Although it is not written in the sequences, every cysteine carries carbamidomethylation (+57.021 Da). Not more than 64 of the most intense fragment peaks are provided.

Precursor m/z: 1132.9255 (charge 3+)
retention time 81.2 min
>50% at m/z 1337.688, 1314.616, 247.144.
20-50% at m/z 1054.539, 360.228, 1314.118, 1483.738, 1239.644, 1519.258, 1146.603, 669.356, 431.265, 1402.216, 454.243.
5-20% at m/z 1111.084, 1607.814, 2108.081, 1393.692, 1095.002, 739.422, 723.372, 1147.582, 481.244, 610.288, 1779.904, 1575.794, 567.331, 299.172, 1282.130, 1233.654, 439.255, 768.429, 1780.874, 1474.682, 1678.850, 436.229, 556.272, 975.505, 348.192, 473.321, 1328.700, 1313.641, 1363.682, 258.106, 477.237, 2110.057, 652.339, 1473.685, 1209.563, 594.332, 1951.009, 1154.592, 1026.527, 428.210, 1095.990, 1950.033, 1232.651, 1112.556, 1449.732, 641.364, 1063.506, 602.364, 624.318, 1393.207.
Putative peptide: FVIAYEPVWAIGTGLTASPEQAQEVHEGLRK
ID confidence: confident
Formula: C155H238N40O46; Intensity explained: 60%; Cleavages seen: 16 of 30; Protein's organism: Ectocarpus siliculosus
Identified fragments:
247.144	b2
258.106	internal-EQ
348.192	internal-IAY
360.228	b3
431.265	b4
454.243	internal-PVWA
473.321	y4
477.237	internal-IAYE
567.331	internal-PVWAI
594.332	b5
602.364	y5
723.372	b6
739.422	y6
975.505	y18²⁺
1054.539	y20²⁺
1111.084	y21²⁺
1146.603	y22²⁺
1239.644	y23²⁺
1328.700	b12-H2O
1337.688	y25²⁺
1393.207	y26-H2O²⁺
1393.692	y26-NH3²⁺
1402.216	y26²⁺
1483.738	y27²⁺
1519.258	y28²⁺
1575.794	y29²⁺
1607.814	y14
1678.850	y15
1779.904	y16
1950.033	y18
2108.081	y20
Likely co-fragmented peptide: AVQEAGLVPIVEPEILMDGDHNM(ox)ATTAAVQEK (3+), giving b3 299.172, b6 556.272, b7 669.356, b8 768.429

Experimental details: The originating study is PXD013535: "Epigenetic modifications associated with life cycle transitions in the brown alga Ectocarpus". The analysed material came from Ectocarpus siliculosus. Sample conditions: strain: Ec32; material: histones from isolated nuclei; extract: acid-extracted histones, SDS-PAGE gel band, protease digest. Digestion: trypsin. The measurements used Q Exactive HF-X as the mass spectrometer and HCD for fragmentation.